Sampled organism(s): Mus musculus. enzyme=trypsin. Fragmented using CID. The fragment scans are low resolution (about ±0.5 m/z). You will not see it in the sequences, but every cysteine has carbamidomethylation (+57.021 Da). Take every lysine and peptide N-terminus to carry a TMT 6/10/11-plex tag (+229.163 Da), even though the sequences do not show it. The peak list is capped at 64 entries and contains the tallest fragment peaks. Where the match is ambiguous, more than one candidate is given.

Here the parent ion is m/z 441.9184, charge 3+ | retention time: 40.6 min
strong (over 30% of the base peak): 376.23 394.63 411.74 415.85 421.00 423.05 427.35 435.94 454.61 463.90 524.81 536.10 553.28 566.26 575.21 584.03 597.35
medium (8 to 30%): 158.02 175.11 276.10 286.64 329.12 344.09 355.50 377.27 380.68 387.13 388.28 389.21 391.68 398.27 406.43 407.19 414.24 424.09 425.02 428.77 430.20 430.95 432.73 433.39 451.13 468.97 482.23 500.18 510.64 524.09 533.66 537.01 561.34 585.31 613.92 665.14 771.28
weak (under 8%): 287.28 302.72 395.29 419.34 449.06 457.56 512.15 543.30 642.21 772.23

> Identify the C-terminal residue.
R, arginine.

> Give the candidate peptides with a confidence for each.
RLCEIFTR (confident, 99%)

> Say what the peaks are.
- y1+, 175.11
- y2+, 276.10
- y3+, 423.05
- y4+, 536.10
- b4++, 394.63
- b5++, 451.13
- b6++, 524.81
- b7++, 575.21
- b3-NH3+, 642.21
- parent-H2O+++, 435.94
- y3+ M+1, 424.09
- y4+ M+1, 537.01

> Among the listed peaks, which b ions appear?
b4, b5, b6 and b7.

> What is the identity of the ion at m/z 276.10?
m/z 276.10 is due to y2+, that is, the last 2 residues (TR), charge 1+.

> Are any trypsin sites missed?
1: after R1.